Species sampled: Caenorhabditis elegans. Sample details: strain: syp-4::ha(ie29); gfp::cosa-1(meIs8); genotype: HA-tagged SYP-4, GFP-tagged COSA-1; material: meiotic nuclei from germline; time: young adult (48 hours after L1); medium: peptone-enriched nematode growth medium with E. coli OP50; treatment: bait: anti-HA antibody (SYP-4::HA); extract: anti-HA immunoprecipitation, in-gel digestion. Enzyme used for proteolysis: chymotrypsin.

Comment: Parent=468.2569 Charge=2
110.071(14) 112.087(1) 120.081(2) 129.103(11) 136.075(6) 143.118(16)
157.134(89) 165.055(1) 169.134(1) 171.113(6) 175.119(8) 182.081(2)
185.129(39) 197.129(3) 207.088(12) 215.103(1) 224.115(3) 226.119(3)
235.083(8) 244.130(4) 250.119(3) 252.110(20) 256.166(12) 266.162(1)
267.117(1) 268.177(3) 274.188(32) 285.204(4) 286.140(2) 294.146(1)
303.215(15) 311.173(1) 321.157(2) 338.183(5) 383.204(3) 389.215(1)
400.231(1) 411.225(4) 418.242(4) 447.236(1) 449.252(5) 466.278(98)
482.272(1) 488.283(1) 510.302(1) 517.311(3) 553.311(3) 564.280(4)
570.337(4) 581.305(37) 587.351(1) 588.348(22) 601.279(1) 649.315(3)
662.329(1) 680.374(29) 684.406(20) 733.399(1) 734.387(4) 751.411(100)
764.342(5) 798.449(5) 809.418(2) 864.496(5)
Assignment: HNPVVDVR (confidence 0.99)
Elemental formula: C40H66N14O12
Calculated mass: 934.4985 Da
Precursor error: +0.8 ppm
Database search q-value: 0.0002
Taxon: Caenorhabditis elegans
Neutral mass: 934.499 Da
Order not shown by the fragments: none
What each peak is:
110.071(14)(imm(H)) 112.087(1)(imm(R-NH3)) 120.081(2)(?) 129.103(11)(?) 136.075(6)(?) 143.118(16)(?)
157.134(89)(?) 165.055(1)(?) 169.134(1)(?) 171.113(6)(?) 175.119(8)(y1) 182.081(2)(?)
185.129(39)(?) 197.129(3)(?) 207.088(12)(?) 215.103(1)(?) 224.115(3)(a2) 226.119(3)(?)
235.083(8)(b2-NH3) 244.130(4)(?) 250.119(3)(?) 252.110(20)(b2) 256.166(12)(?) 266.162(1)(?)
267.117(1)(?) 268.177(3)(?) 274.188(32)(y2) 285.204(4)(?) 286.140(2)(?) 294.146(1)(?)
303.215(15)(?) 311.173(1)(?) 321.157(2)(?) 338.183(5)(?) 383.204(3)(?) 389.215(1)(y3)
400.231(1)(?) 411.225(4)(?) 418.242(4)(?) 447.236(1)(?) 449.252(5)(?) 466.278(98)(?)
482.272(1)(?) 488.283(1)(y4) 510.302(1)(?) 517.311(3)(?) 553.311(3)(?) 564.280(4)(?)
570.337(4)(?) 581.305(37)(?) 587.351(1)(y5) 588.348(22)(?) 601.279(1)(?) 649.315(3)(?)
662.329(1)(b6) 680.374(29)(?) 684.406(20)(y6) 733.399(1)(?) 734.387(4)(?) 751.411(100)(?)
764.342(5)(?) 798.449(5)(y7) 809.418(2)(?) 864.496(5)(?)